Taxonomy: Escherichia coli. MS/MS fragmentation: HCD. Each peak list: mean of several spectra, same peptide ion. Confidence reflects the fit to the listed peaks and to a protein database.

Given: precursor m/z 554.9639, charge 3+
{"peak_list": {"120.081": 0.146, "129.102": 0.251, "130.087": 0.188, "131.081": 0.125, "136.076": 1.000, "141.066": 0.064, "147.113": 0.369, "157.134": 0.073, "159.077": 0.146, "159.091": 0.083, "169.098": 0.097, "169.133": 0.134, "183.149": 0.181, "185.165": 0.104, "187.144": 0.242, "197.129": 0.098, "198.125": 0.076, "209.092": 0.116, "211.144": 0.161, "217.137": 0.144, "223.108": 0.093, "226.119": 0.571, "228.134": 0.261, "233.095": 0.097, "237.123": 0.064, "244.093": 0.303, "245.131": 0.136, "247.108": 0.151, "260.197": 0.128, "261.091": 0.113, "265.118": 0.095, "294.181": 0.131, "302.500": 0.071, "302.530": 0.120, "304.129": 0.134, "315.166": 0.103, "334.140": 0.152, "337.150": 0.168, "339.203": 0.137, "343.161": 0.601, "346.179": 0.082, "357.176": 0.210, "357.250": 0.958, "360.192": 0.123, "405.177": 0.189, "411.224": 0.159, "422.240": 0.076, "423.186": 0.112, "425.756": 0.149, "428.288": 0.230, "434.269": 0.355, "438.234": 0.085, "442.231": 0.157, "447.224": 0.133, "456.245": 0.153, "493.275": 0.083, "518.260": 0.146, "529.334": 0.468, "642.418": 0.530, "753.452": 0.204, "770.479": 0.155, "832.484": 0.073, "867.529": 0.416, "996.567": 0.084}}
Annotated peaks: 136.076 (imm. Y); 357.250 (y3); 226.119 (PQ internal); 642.418 (y6); 529.334 (y5); 867.529 (y8); 147.113 (y1); 434.269 (y8^2); 129.102 (y1-H2O); 428.288 (y4); 753.452 (y7-NH3); 405.177 (b4-H2O); 130.087 (y1-NH3); 183.149 (PL-CO internal); 211.144 (PL internal); 770.479 (y7); 247.108 (YT-H2O internal); 425.756 (y8-NH3^2); 518.260 (b5-H2O); 159.077 (b2); 217.137 (LM-CO internal); 339.203 (PQL internal); 245.131 (LM internal); 304.129 (b3-H2O); 260.197 (y2); 131.081 (a2); 261.091 (ME internal); 423.186 (b4); 169.098 (AP internal); 233.095 (ME-CO internal); 265.118 (YT internal); 996.567 (y9); 346.179 (TLM internal); 198.125 (PQ-CO internal); 141.066 (b2-H2O); 237.123 (YT-CO internal)
Sequences that fit:
- ASYTLMEPQLTAPLK (confidence 0.99)
Modifications: none
Elemental formula: C75H123N17O23S
Bond coverage: 11 of 14
Stretches of unproven order: A1-S2, Y3-T4, L5-M6